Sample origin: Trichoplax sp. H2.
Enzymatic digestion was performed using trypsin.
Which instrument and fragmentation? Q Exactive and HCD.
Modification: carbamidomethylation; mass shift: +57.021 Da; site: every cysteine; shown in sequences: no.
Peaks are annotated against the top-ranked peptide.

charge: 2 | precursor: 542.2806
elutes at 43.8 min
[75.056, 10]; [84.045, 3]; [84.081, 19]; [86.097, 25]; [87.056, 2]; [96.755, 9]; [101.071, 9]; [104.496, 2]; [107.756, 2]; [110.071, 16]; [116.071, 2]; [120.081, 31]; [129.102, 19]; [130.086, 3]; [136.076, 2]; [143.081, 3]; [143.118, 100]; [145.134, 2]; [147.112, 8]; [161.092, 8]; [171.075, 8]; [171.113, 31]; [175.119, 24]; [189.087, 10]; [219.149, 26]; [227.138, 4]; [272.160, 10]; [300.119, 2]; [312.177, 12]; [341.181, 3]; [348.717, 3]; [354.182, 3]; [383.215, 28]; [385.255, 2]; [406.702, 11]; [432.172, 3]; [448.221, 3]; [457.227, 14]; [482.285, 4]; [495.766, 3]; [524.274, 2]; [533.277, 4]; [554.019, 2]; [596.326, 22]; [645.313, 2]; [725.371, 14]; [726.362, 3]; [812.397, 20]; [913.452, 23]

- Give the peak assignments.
  y1 = 175.119, y2 = 312.177, y3 = 383.215, y4 = 482.285, y5 = 596.326, y6 = 725.371, y7 = 812.397, y7(2+) = 406.702, y8 = 913.452, y8(2+) = 457.227, b2 = 171.113, b3 = 272.160, y6-18(2+) = 354.182, y8-18(2+) = 448.221, b4-18 = 341.181, a2 = 143.118, p-18(2+) = 533.277, internal TS-28 = 161.092, internal TS-18 = 171.075, internal TS = 189.087, internal TSEN = 432.172, E-18 immonium = 84.045, L/I immonium = 86.097, N immonium = 87.056, H immonium = 110.071

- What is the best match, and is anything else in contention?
  GITSENVAHR
Posterior probability: 99%

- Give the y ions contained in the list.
  y1, y2, y3, y4, y5, y6, y7 and y8.

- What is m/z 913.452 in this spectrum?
  The peak at m/z 913.452 is assigned to y8, which represents the last 8 residues (TSENVAHR), charge 1+.

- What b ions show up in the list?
  b2 and b3.

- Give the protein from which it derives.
  Uncharacterized protein (TRIADDRAFT_37427, B3RT97, Trichoplax adhaerens), residues 186 to 195.